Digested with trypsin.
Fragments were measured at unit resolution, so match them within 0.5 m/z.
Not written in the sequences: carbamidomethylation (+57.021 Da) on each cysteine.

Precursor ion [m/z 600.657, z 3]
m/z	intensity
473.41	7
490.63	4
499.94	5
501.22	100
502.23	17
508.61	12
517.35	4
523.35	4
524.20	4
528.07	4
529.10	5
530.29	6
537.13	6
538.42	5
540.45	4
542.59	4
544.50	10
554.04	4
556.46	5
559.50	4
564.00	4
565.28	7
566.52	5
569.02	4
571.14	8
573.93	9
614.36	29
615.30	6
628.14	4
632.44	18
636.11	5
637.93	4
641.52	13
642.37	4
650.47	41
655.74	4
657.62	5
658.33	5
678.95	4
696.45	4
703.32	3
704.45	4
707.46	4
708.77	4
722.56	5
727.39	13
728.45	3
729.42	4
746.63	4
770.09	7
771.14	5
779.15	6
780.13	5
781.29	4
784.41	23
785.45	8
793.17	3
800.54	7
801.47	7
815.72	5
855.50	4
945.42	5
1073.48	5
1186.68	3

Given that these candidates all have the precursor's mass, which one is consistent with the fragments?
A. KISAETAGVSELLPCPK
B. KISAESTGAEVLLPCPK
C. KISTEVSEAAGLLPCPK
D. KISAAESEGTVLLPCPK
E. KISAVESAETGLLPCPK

C, peptide KISTEVSEAAGLLPCPK. b and y ions matched to peaks: 11 for A, 12 for B, 17 for C, 9 for D and 12 for E.

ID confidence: almost certain
Annotated peaks: 501.22 (y4) | 502.23 (y4 13C) | 508.61 (b10^2) | 614.36 (y5) | 615.30 (y5 13C) | 641.52 (b13-H2O^2) | 650.47 (b13^2) | 658.33 (b6) | 727.39 (y6) | 784.41 (y7) | 785.45 (y7 13C) | 855.50 (y8) | 945.42 (b9) | 1073.48 (b11) | 1186.68 (b12)